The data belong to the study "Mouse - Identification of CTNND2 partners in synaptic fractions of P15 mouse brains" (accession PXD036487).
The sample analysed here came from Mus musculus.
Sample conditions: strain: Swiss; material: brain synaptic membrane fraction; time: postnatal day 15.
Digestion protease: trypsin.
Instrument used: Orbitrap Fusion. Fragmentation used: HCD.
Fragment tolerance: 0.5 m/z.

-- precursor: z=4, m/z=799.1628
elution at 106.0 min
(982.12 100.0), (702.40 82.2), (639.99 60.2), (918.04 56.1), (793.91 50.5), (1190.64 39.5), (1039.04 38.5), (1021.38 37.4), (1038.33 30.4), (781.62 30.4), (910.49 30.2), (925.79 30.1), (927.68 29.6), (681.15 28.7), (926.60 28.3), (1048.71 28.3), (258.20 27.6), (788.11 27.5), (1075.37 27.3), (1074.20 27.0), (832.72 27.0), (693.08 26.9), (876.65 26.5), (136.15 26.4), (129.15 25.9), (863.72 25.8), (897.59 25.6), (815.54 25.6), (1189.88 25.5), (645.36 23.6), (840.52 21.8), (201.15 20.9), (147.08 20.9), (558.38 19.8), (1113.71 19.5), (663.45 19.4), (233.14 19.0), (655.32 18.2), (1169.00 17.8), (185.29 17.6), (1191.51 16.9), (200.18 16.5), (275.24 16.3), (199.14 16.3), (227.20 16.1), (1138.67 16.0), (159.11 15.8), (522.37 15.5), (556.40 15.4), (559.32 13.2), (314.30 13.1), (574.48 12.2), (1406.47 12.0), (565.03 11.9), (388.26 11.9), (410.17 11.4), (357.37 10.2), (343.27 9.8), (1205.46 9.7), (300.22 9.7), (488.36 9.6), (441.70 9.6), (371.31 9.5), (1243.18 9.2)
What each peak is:
- 129.15: y1-H2O
- 136.15: Imm-Y
- 147.08: y1
- 159.11: Imm-W
- 258.20: y2-NH3
- 275.24: y2
- 371.31: y3-NH3
- 388.26: y3
- 522.37: b8^2+
- 558.38: y5
- 645.36: y6
- 655.32: b16^3+
- 681.15: y13^2+
- 702.40: y7
- 793.91: b20^3+
- 815.54: y8
- 832.72: b13^2+
- 982.12: b16^2+
- 1038.33: b17^2+
- 1074.20: b18^2+
- 1138.67: b19^2+ or b9-H2O
- 1169.00: y21^2+
Leading candidate: KPNQPYEWISYKEVAELAECIGSGLIQK - confident, 99%
Calculated monoisotopic mass: 3192.6165 Da; Precursor error: +1.7 ppm; Intensity explained: 41%; Cleavages seen: 14 of 27; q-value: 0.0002; Protein match: Long-chain-fatty-acid--CoA ligase 1 (Acsl1, P41216); Taxon: Mus musculus; Residues whose order the peaks leave open: K1-E7, I9-E13, V14-A15, E19-C20, G24-L25